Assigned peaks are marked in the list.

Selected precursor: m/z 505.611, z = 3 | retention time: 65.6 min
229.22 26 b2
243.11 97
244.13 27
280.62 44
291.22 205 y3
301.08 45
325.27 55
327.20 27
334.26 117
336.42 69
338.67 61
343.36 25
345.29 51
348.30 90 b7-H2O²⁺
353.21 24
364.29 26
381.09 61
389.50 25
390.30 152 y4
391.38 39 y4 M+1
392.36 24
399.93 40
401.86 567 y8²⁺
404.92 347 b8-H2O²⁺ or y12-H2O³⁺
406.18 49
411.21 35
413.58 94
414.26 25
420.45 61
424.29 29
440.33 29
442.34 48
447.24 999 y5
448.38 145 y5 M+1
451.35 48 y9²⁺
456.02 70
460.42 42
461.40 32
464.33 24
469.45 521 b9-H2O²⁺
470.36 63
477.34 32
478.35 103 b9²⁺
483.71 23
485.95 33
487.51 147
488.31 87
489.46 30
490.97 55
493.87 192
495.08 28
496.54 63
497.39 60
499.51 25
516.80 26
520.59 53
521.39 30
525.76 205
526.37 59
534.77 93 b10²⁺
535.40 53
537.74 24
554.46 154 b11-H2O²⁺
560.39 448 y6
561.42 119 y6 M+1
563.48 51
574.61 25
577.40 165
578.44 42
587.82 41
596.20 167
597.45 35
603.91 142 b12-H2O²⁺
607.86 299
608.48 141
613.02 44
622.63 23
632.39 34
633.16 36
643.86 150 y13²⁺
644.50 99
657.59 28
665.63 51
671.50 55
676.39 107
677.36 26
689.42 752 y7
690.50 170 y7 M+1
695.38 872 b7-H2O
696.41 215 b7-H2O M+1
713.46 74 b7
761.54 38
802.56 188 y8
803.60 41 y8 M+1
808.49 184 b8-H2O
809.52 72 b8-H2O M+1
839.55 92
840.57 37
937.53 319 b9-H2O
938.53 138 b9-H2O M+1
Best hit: EVGRN(deam)GVIELGVGSK
Est. probability: 0.95
Mods: deamidation on N5
Chemical formula: C64H111N19O23
Explained intensity: 63%
Bond coverage: 8 of 14
Protein: Large ribosomal subunit protein bL25 (rplY, Q99WA2)
Species: Staphylococcus aureus
Precursor neutral mass: 1513.811 Da
Residues the ladder does not order: E1-V2, G3-G6, G13-K15

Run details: In terms of species, the sample is from Staphylococcus aureus subsp. aureus str. Newman. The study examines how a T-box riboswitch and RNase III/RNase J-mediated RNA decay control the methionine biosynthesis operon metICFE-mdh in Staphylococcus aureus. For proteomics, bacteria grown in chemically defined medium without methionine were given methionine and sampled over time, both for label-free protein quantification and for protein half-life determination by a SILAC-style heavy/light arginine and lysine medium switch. Sample details: strain: Newman; material: cells; medium: chemically defined medium without methionine; treatment: methionine addition after methionine deprivation; dose: 10 mM methionine; time: 240 min after methionine addition; method: Orbitrap Elite, label-free. Protease for the digest: trypsin. Tandem mass spectra were obtained by CID. Fragment m/z values are accurate only to about 0.5.